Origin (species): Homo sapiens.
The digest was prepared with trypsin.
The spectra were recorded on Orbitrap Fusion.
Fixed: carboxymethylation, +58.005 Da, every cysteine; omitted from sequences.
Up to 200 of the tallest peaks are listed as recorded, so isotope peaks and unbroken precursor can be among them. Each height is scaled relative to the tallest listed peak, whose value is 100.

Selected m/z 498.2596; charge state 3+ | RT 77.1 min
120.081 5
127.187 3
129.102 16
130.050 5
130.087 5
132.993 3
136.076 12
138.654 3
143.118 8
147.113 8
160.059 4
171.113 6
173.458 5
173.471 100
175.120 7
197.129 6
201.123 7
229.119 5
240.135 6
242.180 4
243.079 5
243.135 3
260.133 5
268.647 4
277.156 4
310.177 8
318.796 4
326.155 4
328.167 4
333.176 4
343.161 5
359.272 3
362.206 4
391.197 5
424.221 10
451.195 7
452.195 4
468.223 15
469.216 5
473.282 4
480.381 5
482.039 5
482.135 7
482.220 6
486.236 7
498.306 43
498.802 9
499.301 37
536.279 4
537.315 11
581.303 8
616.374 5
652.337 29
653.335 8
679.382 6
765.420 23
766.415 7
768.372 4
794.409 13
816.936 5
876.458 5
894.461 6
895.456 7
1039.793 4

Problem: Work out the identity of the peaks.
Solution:
129.10: y1-H2O+
130.09: y1-NH3+
136.08: imm Y
147.11: y1+
240.14: b2-H2O+
310.18: y2+
343.16: DLN internal
391.20: LNY internal
424.22: y3+
468.22: b4-H2O+
486.24: b4+
537.32: y4+
581.30: b5-H2O+
652.34: y5+
653.34: y5+ 13C
765.42: y6+
876.46: y7-H2O+
894.46: y7+

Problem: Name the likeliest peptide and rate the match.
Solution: {"EKNNLEIDLNYK": "almost certain, 99%"}

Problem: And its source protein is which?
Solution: Rho-associated protein kinase 1 (ROCK1, Q13464), residues 665 to 676.